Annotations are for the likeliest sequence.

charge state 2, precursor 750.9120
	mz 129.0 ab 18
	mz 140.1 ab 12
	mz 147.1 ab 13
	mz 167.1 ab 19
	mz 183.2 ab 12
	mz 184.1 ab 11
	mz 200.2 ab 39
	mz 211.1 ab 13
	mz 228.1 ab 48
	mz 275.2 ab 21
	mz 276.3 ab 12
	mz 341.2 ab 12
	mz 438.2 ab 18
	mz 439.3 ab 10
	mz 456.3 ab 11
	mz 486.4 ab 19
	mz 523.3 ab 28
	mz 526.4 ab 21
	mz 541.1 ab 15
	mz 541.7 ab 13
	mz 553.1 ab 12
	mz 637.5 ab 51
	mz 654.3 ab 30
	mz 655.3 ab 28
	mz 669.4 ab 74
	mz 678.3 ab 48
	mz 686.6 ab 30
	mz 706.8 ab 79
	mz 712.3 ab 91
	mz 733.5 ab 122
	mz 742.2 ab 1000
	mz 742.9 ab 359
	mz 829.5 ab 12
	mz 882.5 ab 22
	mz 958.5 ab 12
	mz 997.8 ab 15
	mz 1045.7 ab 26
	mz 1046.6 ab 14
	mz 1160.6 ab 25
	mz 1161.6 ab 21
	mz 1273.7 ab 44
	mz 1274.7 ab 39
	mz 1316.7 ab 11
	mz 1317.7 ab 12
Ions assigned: 147.1: y1, 200.2: a2, 211.1: b2-NH3, 228.1: b2, 275.2: y2, 438.2: b4-H2O, 523.3: y9 2+, 526.4: y5, 742.2: precursor-H2O 2+, 882.5: y8, 1045.7: y9, 1046.6: y9 isotope, 1160.6: y10, 1161.6: y10 isotope, 1273.7: y11, 1274.7: y11 isotope
Top candidate: QVLDYVKEGGHKK [99%]
Mass error: -0.1 ppm
From protein: FERM, ARHGEF and pleckstrin domain-containing protein 1 (Farp1, F8VPU2)
Protein positions: 346-358
Measured neutral mass: 1499.809 Da

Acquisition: Organism: Mus musculus. The sample: strain: Swiss; material: brain synaptic membrane fraction; time: postnatal day 15; extract: immunoprecipitation, on-bead tryptic digest. Peptides were produced with trypsin as the protease. The mass spectrometer used was Orbitrap Fusion Lumos, with HCD as the fragmentation method. MS2 resolution: low (0.5 m/z tolerance).